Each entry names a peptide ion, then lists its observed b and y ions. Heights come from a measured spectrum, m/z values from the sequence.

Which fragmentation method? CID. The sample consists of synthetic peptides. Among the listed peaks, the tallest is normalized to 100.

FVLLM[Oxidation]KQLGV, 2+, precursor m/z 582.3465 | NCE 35
175.108	7	y2
247.144	36	b2
288.192	12	y3
360.228	43	b3
402.736	5	y7^2
416.250	9	y4
438.754	12	b7^2
459.278	100	y8^2
473.312	38	b4
495.296	43	b8^2
508.812	19	y9^2
523.807	62	b9^2
544.345	41	y5
620.348	26	b5
691.381	67	y6
748.443	10	b6
804.465	67	y7
876.501	47	b7
917.549	78	y8
989.585	59	b8
1046.607	7	b9

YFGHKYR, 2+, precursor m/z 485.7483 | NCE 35
175.119	5	y1
302.172	13	y4^2
311.139	13	b2
330.682	55	y5^2
338.182	20	y2
368.160	5	b3
398.692	1	b6^2
404.217	58	y6^2
466.277	33	y3
505.219	9	b4
603.336	16	y4
633.314	8	b5
660.358	100	y5
796.378	4	b6
807.426	5	y6

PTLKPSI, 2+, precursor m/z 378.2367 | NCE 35
132.102	14	y1
199.108	34	b2
219.134	3	y2
269.173	2	b5^2
312.192	32	b3
316.187	37	y3
329.710	3	y6^2
440.287	7	b4
444.282	19	y4
537.340	4	b5
557.366	100	y5
624.372	23	b6
658.413	63	y6

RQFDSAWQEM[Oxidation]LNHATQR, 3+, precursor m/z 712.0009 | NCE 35
306.664	12	y5^2
404.225	50	y3
446.209	12	b7^2
475.262	75	y4
493.745	25	y8^2
547.262	100	b4
558.267	12	y9^2
574.760	25	b9^2
612.321	75	y5
622.296	12	y10^2
634.294	12	b5
648.277	50	b10^2
705.331	75	b6
726.364	75	y6
794.370	100	y13^2
830.370	38	b13^2
839.448	50	y7
865.889	25	b14^2
891.411	62	b7
916.413	12	b15^2
980.442	38	b16^2
986.484	12	y8
989.447	25	y16^2
1019.469	25	b8
1115.526	25	y9
1148.512	25	b9

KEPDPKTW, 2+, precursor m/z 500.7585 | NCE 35
205.097	11	y1
258.145	12	b2
284.142	1	b5^2
306.145	15	y2
323.663	3	y5^2
355.198	2	b3
372.190	4	y6^2
398.714	20	b7^2
434.240	9	y3
436.711	1	y7^2
470.225	100	b4
531.293	94	y4
646.320	1	y5
695.372	19	b6
743.372	60	y6
796.420	9	b7
872.415	11	y7

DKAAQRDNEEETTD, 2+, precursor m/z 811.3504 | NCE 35
336.140	4	y3
465.183	5	y4
514.262	8	b5
514.741	10	b9^2
643.784	40	b11^2
694.308	100	b12^2
723.268	14	y6
744.832	82	b13^2
753.837	70	y13^2
785.390	83	b7
837.311	4	y7
1028.476	15	b9
1108.439	17	y9
1157.518	27	b10
1236.497	4	y10
1286.561	26	b11
1307.535	21	y11
1378.572	11	y12

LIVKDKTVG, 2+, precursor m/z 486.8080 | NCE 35
175.108	6	y2
227.175	46	b2
276.155	2	y3
324.190	3	y6^2
326.244	6	b3
373.724	62	y7^2
399.758	5	b7^2
404.250	5	y4
430.266	21	y8^2
449.292	18	b8^2
454.339	2	b4
519.277	23	y5
569.366	6	b5
647.372	38	y6
697.461	23	b6
746.441	100	y7
798.508	10	b7
859.525	3	y8

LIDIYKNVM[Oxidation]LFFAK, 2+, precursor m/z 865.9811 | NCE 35
342.202	44	b3
365.218	25	y3
455.286	12	b4
512.287	19	y4
557.310	6	y9^2
618.350	25	b5
625.371	19	y5
638.842	12	y10^2
695.384	38	y11^2
752.897	56	y12^2
772.406	25	y6
809.439	12	y13^2
959.556	19	b8
985.518	100	y8
1106.591	12	b9
1113.613	69	y9
1219.676	19	b10
1276.676	75	y10
1366.744	19	b11
1389.760	6	y11
1504.787	12	y12
1513.812	12	b12
1584.849	12	b13

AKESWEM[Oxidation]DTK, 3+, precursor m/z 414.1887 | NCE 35
147.113	5	y1
200.139	25	b2
248.160	62	y2
255.615	8	y4^2
301.650	83	b5^2
320.136	17	y5^2
329.182	9	b3
363.187	24	y3
366.172	36	b6^2
439.689	14	b7^2
456.692	5	y7^2
497.203	82	b8^2
510.223	100	y4
521.213	27	y8^2
547.727	14	b9^2
585.261	21	y9^2
602.293	29	b5
639.265	62	y5
731.336	9	b6
825.345	1	y6

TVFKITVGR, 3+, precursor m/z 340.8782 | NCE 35
166.108	1	y3^2
175.119	2	y1
201.123	20	b2
232.140	1	y2
331.209	15	y3
410.756	100	y7^2
432.257	3	y4
460.290	6	y8^2
545.341	3	y5